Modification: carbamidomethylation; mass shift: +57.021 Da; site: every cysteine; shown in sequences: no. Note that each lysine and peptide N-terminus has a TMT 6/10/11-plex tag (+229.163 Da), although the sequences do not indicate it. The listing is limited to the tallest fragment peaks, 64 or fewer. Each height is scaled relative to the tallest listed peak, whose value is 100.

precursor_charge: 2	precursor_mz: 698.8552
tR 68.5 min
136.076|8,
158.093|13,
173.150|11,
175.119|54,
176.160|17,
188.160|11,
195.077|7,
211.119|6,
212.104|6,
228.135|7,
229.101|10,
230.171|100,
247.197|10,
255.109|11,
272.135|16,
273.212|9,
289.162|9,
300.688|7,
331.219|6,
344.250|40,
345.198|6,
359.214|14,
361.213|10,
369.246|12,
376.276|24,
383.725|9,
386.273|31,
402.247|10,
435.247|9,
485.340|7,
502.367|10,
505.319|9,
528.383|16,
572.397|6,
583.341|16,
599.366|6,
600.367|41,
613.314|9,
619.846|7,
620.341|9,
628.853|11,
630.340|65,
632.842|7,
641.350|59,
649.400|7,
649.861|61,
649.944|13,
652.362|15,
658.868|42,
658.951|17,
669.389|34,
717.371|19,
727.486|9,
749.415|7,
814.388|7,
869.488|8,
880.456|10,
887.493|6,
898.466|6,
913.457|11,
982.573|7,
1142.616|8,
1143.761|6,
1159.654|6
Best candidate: RVDS[Phospho]PMLNR (near certain)
Calculated mass: 1395.6897 Da
Intensity explained: 47%
Bonds covered: 7 of 8
From protein: Serine/threonine-protein kinase BRSK2 (Brsk2, Q69Z98)
Location: 365-373
Organism: Mus musculus
Precursor neutral mass: 1395.696 Da
Stretches of unproven order: P5-M6
Peaks accounted for: [(175.119, "y1"), (289.162, "y2"), (402.247, "y3"), (630.340, "y5"), (386.273, "b1"), (485.340, "b2"), (600.367, "b3"), (158.093, "y1-NH3"), (272.135, "y2-NH3"), (613.314, "y5-NH3"), (814.388, "y7-H3PO4"), (913.457, "y8-H3PO4"), (583.341, "b3-NH3"), (669.389, "b4-H3PO4"), (383.725, "b5-H3PO4^2"), (649.861, "p-H3PO4^2"), (230.171, "tag ion")]

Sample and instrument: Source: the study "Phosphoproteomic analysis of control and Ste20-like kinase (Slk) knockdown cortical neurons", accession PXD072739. Taxonomy: Mus musculus. Sample details: material: cultured cortical neurons; time: 14-15 days in vitro; medium: Basal Medium Eagle with B-27, FBS, glucose, L-glutamine; extract: phosphopeptide enrichment; mixed conditions: control vector (channels 126-128C) and Slk knockdown shRNA (channels 129N-131). The protease here was trypsin. Instrument: Q Exactive, HCD.